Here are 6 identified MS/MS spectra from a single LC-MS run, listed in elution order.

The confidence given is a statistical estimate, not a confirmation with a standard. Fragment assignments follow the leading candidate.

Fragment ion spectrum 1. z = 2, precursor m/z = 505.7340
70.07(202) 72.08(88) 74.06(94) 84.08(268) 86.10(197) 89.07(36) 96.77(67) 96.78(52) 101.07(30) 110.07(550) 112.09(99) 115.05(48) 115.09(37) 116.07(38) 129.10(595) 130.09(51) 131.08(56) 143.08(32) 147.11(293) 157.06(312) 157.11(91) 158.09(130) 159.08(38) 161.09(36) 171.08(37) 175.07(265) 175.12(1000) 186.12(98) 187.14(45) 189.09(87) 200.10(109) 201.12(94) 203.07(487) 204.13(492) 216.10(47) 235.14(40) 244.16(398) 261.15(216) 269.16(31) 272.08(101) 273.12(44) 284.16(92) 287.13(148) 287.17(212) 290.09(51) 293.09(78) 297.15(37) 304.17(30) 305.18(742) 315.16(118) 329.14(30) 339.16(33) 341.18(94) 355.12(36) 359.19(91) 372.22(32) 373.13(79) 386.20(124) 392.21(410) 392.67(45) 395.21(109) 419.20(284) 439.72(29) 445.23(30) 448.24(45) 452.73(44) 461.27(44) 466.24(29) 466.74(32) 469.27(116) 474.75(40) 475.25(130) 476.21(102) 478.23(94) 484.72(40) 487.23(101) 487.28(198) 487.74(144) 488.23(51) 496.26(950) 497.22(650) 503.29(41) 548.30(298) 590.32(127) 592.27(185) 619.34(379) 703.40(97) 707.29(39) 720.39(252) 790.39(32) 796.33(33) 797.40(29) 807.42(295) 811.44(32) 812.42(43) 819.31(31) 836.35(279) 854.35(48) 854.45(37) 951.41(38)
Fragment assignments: 175.12 y1, 592.27 y5, 707.29 y6, 854.35 y7, 304.17 b2, 419.20 b3, 836.35 b7, 157.11 y1-H2O, 158.09 y1-NH3, 273.12 y2-NH3, 487.23 y4-H2O, 488.23 b4-H2O, 819.31 b7-NH3, 497.22 parent-NH3^2, 74.06 Imm-T, 112.09 Imm-R-NH3
Candidates, best first:
1. RFDSNTDR, 95%
Elemental formula: C40H63N15O16; Precursor neutral mass: 1009.453 Da
Apparently also in the isolation window: SDSTASSINK, 2+, precursor 505.24. Ions: 147.11 y1, 203.07 b2, 261.15 y2, 290.09 b3, 461.27 y4, 548.30 y5, 619.34 y6, 720.39 y7, 807.42 y8

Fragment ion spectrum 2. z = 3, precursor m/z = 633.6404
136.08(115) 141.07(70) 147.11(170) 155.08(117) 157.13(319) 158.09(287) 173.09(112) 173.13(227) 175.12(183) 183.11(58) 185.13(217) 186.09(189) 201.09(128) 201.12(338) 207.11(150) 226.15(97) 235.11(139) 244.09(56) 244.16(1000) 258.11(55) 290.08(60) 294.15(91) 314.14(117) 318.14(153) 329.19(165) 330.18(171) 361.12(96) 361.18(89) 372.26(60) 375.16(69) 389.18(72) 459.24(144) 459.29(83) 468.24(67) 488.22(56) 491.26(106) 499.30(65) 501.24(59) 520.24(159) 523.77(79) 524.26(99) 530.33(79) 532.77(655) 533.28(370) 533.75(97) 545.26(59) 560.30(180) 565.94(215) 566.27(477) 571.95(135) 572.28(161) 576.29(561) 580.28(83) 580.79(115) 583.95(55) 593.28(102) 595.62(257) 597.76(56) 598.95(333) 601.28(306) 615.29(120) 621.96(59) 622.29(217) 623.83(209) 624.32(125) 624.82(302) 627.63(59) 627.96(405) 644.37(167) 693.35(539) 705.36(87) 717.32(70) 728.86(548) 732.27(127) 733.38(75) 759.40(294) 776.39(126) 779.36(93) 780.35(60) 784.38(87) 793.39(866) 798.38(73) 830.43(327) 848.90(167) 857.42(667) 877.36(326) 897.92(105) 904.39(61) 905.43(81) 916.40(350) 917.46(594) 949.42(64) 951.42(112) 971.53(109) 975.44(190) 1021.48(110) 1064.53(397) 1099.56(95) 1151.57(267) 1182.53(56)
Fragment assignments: 175.12 y1, 779.36 y7, 468.24 y8^2, 560.30 y10^2, 693.35 y12^2, 728.86 y13^2, 793.39 y14^2, 857.42 y15^2, 571.95 y15^3, 595.62 y16^3, 186.09 b2, 314.14 b3, 917.46 y8-H2O, 784.38 y14-H2O^2, 848.90 y15-NH3^2, 158.09 a2, 627.63 parent-H2O^3, 627.96 parent-NH3^3, 572.28 y15^3 M+1
Candidates, best first:
1. NAQEAHEAIRPSGESFR, 99%
Elemental formula: C79H123N27O28; Precursor neutral mass: 1897.899 Da

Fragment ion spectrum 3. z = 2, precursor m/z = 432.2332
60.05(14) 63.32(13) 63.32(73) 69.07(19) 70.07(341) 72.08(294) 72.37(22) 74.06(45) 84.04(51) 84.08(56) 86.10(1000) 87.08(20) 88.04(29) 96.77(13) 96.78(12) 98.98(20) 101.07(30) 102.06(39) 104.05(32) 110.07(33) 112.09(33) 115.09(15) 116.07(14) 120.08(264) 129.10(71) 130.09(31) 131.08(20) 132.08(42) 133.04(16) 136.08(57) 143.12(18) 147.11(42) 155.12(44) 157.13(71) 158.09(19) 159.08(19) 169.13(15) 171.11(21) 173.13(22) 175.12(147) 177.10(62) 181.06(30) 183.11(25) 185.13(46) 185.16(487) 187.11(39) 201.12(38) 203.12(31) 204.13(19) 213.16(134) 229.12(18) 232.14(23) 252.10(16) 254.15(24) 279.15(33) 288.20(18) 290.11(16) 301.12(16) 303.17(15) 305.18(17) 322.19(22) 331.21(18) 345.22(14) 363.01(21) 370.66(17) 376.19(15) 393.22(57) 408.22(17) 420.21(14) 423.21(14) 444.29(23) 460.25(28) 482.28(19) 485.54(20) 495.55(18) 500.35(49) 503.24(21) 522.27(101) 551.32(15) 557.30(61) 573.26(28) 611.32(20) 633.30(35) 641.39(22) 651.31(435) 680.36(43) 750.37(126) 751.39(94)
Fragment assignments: 175.12 y1, 322.19 y2, 393.22 y3, 522.27 y4, 651.31 y5, 750.37 y6, 213.16 b2, 158.09 y1-NH3, 376.19 y3-NH3, 633.30 y5-H2O, 185.16 a2, 201.12 internal VE-CO, 229.12 internal VE, 72.08 Imm-V, 84.04 Imm-E-H2O, 86.10 Imm-L/I, 102.06 Imm-E, 112.09 Imm-R-NH3, 120.08 Imm-F
Candidates, best first:
1. IVEEAFR, 99%
Elemental formula: C39H62N10O12; Precursor neutral mass: 862.452 Da

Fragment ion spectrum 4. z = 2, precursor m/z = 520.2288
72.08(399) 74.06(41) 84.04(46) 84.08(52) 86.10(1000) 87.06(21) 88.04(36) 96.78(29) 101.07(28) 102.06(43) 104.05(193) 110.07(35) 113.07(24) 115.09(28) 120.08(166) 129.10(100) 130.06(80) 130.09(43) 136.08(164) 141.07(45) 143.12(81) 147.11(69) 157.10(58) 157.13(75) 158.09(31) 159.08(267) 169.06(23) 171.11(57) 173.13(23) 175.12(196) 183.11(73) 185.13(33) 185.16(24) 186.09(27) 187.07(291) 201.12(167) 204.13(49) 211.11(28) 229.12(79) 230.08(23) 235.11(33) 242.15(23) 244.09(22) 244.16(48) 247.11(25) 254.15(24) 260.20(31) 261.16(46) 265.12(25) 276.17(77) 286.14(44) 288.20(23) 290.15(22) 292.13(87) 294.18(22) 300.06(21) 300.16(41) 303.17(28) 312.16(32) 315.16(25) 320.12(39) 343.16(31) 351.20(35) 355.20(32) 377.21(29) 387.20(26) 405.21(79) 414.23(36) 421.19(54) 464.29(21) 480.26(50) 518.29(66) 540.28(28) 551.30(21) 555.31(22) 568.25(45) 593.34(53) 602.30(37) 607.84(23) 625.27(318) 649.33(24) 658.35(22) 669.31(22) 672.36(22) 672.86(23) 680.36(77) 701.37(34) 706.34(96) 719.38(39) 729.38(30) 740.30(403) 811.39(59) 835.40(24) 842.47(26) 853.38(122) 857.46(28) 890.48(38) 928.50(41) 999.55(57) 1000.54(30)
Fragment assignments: 175.12 y1, 290.15 y2, 421.19 y3, 568.25 y4, 625.27 y5, 740.30 y6, 853.38 y7, 187.07 b2, 300.16 b3, 158.09 y1-NH3, 169.06 b2-H2O, 88.04 a1, 159.08 a2, 157.13 internal AL-CO, 185.13 internal AL, 286.14 internal LDG, 320.12 internal DGF, 86.10 Imm-L/I, 104.05 Imm-M, 120.08 Imm-F
Candidates, best first:
1. DALDGFMDR, 99%
Elemental formula: C43H66N12O16S; Precursor neutral mass: 1038.443 Da
Apparently also in the isolation window: EVMSELFGK, 2+, precursor 520.26. Ions: 147.11 y1, 204.13 y2, 229.12 b2, 351.20 y3, 464.29 y4, 680.36 y6, 811.39 y7

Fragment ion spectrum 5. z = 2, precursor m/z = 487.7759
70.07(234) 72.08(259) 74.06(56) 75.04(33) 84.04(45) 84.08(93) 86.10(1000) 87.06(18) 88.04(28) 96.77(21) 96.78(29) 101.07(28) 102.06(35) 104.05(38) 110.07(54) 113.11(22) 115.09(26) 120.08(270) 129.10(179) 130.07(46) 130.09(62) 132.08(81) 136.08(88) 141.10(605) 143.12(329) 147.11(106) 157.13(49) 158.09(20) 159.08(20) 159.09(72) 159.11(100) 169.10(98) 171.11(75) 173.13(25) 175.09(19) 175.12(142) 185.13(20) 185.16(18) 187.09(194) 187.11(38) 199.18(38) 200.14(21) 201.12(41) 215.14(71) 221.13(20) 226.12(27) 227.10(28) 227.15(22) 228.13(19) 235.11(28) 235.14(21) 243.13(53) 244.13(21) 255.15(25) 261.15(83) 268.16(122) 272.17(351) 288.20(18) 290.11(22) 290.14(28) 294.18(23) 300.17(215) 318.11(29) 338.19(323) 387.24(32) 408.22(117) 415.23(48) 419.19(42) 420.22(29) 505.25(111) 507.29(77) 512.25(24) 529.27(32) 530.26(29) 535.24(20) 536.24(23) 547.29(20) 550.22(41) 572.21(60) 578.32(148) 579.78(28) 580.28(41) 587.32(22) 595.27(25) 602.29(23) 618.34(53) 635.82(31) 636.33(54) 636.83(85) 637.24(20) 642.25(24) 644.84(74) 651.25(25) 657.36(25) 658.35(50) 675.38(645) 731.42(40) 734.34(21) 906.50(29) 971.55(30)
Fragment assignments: 147.11 y1, 261.15 y2, 408.22 y3, 507.29 y4, 578.32 y5, 675.38 y6, 338.19 y6^2, 300.17 b2, 129.10 y1-H2O, 130.09 y1-NH3, 244.13 y2-NH3, 658.35 y6-NH3, 272.17 a2, 141.10 internal PA-CO, 143.12 internal AV-CO, 169.10 internal PA, 171.11 internal AV, 268.16 internal PAV, 415.23 internal PAVF, 529.27 internal PAVFN, 70.07 Imm-P, 72.08 Imm-V, 84.08 Imm-K-NH3, 86.10 Imm-L/I, 87.06 Imm-N, 120.08 Imm-F, 159.09 Imm-W
Candidates, best first:
1. LWPAVFNK, 99%
Elemental formula: C49H71N11O10; Precursor neutral mass: 973.537 Da

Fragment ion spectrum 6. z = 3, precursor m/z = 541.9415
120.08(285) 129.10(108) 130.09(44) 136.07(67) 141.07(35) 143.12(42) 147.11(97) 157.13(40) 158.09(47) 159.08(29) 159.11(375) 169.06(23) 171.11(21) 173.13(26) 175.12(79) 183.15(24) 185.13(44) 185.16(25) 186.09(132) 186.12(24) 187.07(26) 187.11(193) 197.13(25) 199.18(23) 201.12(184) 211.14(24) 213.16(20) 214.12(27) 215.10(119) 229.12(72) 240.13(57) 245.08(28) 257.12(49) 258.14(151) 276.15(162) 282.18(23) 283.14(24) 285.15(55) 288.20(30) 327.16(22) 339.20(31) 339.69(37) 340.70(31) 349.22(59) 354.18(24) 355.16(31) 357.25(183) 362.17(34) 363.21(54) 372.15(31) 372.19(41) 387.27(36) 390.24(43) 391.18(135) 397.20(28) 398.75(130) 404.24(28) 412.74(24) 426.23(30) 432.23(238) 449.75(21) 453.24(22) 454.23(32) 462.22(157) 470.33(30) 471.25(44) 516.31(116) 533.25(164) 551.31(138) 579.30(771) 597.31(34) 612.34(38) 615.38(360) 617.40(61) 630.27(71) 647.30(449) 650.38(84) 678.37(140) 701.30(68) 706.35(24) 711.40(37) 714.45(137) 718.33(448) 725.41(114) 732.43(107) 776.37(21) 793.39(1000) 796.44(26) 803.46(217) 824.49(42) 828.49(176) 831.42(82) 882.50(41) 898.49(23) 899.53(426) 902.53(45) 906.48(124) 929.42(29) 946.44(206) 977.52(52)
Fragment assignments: 147.11 y1, 276.15 y2, 391.18 y3, 462.22 y4, 533.25 y5, 647.30 y6, 718.33 y7, 831.42 y8, 946.44 y9, 432.23 b4, 579.30 b5, 678.37 b6, 339.69 b6^2, 793.39 b7, 397.20 b7^2, 906.48 b8, 977.52 b9, 129.10 y1-H2O, 130.09 y1-NH3, 258.14 y2-H2O, 630.27 y6-NH3, 701.30 y7-NH3, 929.42 y9-NH3, 776.37 b7-NH3, 404.24 a4, 551.31 a5, 650.38 a6, 157.13 internal LA-CO, 158.09 internal AN-CO, 159.08 internal AD-CO, 185.13 internal LA, 186.09 internal AN, 187.07 internal AD, 187.11 internal VD-CO, 201.12 internal DL-CO, 215.10 internal VD, 229.12 internal DL, 245.08 internal DE, 257.12 internal ANA, 362.17 internal FVD, 120.08 Imm-F
Candidates, best first:
1. RGFAFVDLANAADEK, 99%
Elemental formula: C72H110N20O23; Precursor neutral mass: 1622.803 Da

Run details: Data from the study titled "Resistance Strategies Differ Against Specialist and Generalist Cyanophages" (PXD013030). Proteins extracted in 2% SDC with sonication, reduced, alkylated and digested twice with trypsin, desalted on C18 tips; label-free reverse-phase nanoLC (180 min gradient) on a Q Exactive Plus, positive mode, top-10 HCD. Proteins were cut into peptides with trypsin. MS2 fragmentation method: HCD.